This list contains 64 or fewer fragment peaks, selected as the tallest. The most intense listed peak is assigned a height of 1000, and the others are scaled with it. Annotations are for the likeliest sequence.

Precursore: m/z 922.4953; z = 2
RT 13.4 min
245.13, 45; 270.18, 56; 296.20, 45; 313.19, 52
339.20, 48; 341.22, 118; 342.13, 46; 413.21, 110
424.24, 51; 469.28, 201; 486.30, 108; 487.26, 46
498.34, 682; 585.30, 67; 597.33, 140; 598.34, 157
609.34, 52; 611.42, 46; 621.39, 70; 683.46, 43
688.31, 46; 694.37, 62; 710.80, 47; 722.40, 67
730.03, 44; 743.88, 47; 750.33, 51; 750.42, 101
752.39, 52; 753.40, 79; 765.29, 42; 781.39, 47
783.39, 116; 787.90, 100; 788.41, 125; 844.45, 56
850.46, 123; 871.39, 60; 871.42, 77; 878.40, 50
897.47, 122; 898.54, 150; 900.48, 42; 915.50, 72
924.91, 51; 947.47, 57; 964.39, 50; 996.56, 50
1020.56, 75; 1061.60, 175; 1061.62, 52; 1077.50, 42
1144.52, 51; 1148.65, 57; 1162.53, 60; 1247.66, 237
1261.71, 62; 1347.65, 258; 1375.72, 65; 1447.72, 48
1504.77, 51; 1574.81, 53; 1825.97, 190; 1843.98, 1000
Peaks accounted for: 270.18 b2, 341.22 b3, 469.28 b4, 498.34 y4, 597.33 b5, 611.42 y5, 743.88 y13-NH3++, 752.39 y13++, 783.39 b7, 787.90 y14++, 844.45 y15++, 898.54 y8, 1061.60 y9, 1144.52 b10-H2O, 1162.53 b10, 1247.66 y11, 1375.72 y12, 1574.81 y14, 1843.98 p
Leading candidate: [+57.0215]-VLAQQGEYSEAIPILR
Estimated probability: 85%
Calculated mass: 1842.9840 Da
Precursor mass error: -4.3 ppm
Intensity explained: 51%
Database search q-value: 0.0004
Source protein: Peptidyl-prolyl cis-trans isomerase FKBP8 (Fkbp8, O35465)
Protein positions: 305-320

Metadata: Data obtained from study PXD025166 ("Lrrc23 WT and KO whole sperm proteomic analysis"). Species of origin: Mus musculus. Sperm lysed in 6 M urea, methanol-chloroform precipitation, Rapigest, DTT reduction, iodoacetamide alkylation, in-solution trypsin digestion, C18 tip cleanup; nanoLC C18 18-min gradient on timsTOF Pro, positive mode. Conditions of this sample: material: sperm; genotype: wild type; extract: urea lysate, trypsin digest. Protease used: trypsin. The peptides were measured on timsTOF Pro.